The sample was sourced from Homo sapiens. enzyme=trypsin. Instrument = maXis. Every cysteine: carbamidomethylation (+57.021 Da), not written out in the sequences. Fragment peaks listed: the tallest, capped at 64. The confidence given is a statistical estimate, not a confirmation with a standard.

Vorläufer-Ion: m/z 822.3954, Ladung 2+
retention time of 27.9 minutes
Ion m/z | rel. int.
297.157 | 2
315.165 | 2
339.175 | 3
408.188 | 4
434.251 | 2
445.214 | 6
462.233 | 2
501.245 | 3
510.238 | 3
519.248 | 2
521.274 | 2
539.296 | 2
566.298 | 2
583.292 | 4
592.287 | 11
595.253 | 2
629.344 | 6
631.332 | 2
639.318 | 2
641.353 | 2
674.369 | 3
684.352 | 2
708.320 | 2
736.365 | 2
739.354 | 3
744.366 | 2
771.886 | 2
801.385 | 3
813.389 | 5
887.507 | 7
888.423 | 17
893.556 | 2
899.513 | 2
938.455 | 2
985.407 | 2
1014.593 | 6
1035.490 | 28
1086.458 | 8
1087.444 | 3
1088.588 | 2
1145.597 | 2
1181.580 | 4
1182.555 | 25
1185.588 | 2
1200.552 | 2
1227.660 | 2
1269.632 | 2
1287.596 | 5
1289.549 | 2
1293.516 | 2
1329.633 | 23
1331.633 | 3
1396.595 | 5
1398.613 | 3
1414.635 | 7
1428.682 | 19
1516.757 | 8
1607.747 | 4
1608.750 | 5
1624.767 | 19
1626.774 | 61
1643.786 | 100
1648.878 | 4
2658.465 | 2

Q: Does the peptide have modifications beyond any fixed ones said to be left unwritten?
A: Nope.

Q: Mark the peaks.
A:
p	1643.786
y(8)	1035.490
y(9)	1182.555
y(10)	1329.633
y(11)	1428.682
y(7)	888.423
b(4)-NH3	445.214
y(4)	629.344
p-H2O++	813.389
y(3)	501.245
b(6)-NH3	739.354
y(6)	801.385
y(5)	744.366
b(3)-H2O	297.157
b(4)	462.233
b(3)	315.165

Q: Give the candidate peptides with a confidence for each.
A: {"QSVFFFSGDKYYR": 0.99}

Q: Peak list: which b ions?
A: b3 and b4.

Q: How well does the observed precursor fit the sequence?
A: The error is -1.1 ppm, given a calculated m/z of 822.3963.

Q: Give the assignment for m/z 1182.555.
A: The peak at m/z 1182.555 is the ion y(9), which here means the last 9 residues (FFSGDKYYR), charge 1+.